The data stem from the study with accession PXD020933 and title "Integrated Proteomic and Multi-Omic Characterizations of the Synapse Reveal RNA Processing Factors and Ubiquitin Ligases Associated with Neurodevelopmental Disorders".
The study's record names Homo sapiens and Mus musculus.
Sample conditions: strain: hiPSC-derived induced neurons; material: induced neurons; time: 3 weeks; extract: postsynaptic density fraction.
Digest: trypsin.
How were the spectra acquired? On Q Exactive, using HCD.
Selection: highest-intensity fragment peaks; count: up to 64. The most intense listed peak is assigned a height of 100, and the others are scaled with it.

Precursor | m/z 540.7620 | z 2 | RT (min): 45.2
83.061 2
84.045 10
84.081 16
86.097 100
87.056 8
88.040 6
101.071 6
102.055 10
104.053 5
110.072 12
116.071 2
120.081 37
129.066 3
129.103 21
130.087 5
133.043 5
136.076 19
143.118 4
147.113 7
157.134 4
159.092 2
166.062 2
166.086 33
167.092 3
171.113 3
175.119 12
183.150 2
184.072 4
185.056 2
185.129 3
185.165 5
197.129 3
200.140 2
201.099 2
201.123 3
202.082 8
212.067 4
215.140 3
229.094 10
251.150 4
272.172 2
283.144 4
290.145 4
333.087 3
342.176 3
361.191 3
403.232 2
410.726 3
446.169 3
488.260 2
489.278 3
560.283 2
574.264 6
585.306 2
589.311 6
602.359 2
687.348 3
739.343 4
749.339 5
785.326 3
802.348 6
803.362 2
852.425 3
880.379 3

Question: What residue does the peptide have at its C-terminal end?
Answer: F, that is, phenylalanine.

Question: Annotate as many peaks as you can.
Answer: {"L/I immonium": 86.097, "F immonium": 120.081, "y1": 166.086, "K-17 immonium": 84.081, "b2": 229.094, "a1": 87.056, "b7": 802.348, "D immonium": 88.040, "C(cam) immonium": 133.043, "b2-17": 212.067, "int(GL-28)": 143.118, "y6": 739.343, "int(GL)": 171.113, "b3": 342.176, "y7": 852.425, "b7-17": 785.326, "y1+i": 167.092, "int(DC(cam)GL)": 446.169, "int(DC(cam)G)": 333.087, "a2": 201.099, "b5": 585.306}

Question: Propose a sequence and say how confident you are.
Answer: NNLKDC(cam)GLF - confident

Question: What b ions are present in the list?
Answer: b2, b3, b5 and b7.

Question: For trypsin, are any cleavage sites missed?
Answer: Total missed: 1 (after K4).

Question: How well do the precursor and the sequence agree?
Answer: Computed m/z 540.7608, giving +2.3 ppm error.